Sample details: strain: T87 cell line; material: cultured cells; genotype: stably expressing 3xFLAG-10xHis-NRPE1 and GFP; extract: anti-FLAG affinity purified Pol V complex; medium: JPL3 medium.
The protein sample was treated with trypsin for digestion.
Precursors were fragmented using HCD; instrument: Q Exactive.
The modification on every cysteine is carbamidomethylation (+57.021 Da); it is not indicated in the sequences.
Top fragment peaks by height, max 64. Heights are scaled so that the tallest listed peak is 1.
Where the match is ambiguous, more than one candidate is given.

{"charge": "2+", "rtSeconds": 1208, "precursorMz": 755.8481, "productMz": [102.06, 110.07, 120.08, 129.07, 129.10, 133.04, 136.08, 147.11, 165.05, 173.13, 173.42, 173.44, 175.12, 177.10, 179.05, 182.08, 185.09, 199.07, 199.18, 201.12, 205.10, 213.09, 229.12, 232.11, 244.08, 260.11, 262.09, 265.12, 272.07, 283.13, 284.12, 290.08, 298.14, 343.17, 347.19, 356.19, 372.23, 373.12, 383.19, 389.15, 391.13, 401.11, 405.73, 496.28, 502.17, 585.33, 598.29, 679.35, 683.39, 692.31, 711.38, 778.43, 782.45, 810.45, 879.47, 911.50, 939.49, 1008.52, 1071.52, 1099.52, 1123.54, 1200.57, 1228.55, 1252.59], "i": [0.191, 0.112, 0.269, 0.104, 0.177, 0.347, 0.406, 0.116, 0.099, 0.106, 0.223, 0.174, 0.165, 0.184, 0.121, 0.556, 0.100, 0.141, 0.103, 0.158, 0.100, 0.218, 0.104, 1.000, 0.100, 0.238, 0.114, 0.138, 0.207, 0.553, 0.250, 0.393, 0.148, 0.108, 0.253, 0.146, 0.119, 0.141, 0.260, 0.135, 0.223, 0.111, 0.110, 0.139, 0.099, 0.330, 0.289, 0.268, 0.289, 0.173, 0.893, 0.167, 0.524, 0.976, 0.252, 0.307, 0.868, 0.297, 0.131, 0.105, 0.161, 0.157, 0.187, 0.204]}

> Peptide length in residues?
It contains 13 residues.

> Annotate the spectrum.
102.06 imm. E, 133.04 imm. C(cam), 136.08 imm. Y, 182.08 y_1, 265.12 y_2-H2O, 283.13 y_2, 284.12 int EGP, 343.17 b_3, 347.19 b_7-H2O²⁺, 356.19 b_7²⁺, 373.12 int CET-H2O, 389.15 int VEC, 391.13 int CET, 405.73 b_8²⁺, 598.29 b_6, 683.39 a_7, 711.38 b_7, 782.45 a_8, 810.45 b_8, 911.50 a_9, 939.49 b_9, 1099.52 b_10, 1200.57 a_11, 1228.55 b_11

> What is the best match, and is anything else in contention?
RGEGPTLVECETY
Posterior probability: 99%

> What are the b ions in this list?
b3, b6, b7, b8, b9, b10 and b11.